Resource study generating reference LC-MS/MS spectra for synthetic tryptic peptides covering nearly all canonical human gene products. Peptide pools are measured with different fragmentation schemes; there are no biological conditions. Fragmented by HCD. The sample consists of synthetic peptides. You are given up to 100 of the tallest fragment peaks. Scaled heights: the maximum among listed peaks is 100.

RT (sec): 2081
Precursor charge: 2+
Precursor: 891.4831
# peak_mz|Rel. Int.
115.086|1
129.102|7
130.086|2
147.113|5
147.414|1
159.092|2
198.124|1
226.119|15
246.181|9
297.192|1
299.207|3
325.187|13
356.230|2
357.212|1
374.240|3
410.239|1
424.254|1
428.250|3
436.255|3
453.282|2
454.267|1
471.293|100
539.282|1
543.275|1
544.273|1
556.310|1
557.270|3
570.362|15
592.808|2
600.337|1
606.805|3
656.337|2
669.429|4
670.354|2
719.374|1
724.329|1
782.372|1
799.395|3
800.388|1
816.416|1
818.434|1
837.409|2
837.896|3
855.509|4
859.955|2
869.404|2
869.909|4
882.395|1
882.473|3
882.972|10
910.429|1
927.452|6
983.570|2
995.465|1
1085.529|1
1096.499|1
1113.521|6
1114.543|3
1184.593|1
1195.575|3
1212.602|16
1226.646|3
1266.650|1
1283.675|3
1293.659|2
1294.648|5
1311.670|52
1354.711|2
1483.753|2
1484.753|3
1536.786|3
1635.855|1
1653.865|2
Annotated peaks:
mz,ion
147.113,y1
246.181,y2
374.240,y3
471.293,y4
570.362,y5
669.429,y6
855.509,y7
983.570,y8
1226.646,y10
1354.711,y11
1483.753,y12
1653.865,y14
299.207,b3
428.250,b4
556.310,b5
670.354,b6
799.395,b7
927.452,b8
557.270,b9++
1212.602,b10
606.805,b10++
1311.670,b11
656.337,b11++
1536.786,b13
1635.855,b14
818.434,b14++
129.102,y1-H2O
130.086,y1-NH3
356.230,y3-H2O
357.212,y3-NH3
453.282,y4-H2O
454.267,y4-NH3
410.239,b4-H2O
539.282,b5-NH3
782.372,b7-NH3
910.429,b8-NH3
1096.499,b9-NH3
1195.575,b10-NH3
1293.659,b11-H2O
1294.648,b11-NH3
1283.675,a11
882.473,parent-H2O++
882.972,parent-NH3++
198.124,int PQ-CO
226.119,int PQ
325.187,int VPQ
424.254,int VVPQ
159.092,immonium W
1484.753,y12 13C
Call: KGIEQNEQWVVPQVK
Match confidence: high
Other possibilities: none in contention
Modifications: none
Formula: C80H128N22O24
Theoretical neutral mass: 1780.9472 Da
Mass error: +2.5 ppm
Observed mass: 1780.952 Da
Order not shown by the fragments: G2-I3